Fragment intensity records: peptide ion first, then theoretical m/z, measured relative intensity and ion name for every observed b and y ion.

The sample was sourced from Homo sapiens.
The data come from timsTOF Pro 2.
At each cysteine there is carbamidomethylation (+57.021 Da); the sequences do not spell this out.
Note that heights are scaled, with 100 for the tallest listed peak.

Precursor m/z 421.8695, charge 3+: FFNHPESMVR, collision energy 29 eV
(718.355 100) y(6); (621.302 36) y(5); (855.414 32) y(7); (558.766 29) y(9)^2
(492.260 22) y(4); (485.232 13) y(8)^2

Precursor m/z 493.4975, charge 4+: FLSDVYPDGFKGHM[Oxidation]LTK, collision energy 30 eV
(705.348 100) y(12)^2; (645.339 96) y(5); (517.776 77) y(9)^2; (463.219 64) b(4)
(562.287 57) b(5); (702.360 53) y(6); (1149.572 45) y(10); (623.816 38) y(11)^2
(361.245 32) y(3); (830.455 29) y(7)

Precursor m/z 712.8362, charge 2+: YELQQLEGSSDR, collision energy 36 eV
(293.113 100) b(2); (763.358 89) y(7); (650.274 88) y(6); (662.314 72) b(5)
(521.231 61) y(5); (891.417 56) y(8); (464.210 51) y(4); (775.398 43) b(6)
(1019.475 39) y(9); (904.441 28) b(7); (1132.559 25) y(10); (406.197 23) b(3)
(534.256 3) b(4)

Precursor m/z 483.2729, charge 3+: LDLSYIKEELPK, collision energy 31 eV
(610.350 100) y(10)^2; (428.761 77) y(7)^2; (553.808 70) y(9)^2; (592.298 55) b(5)
(244.166 49) y(2); (615.335 49) y(5); (510.292 46) y(8)^2; (1019.577 38) y(8)
(856.514 34) y(7); (743.430 31) y(6); (1106.609 24) y(9); (667.864 24) y(11)^2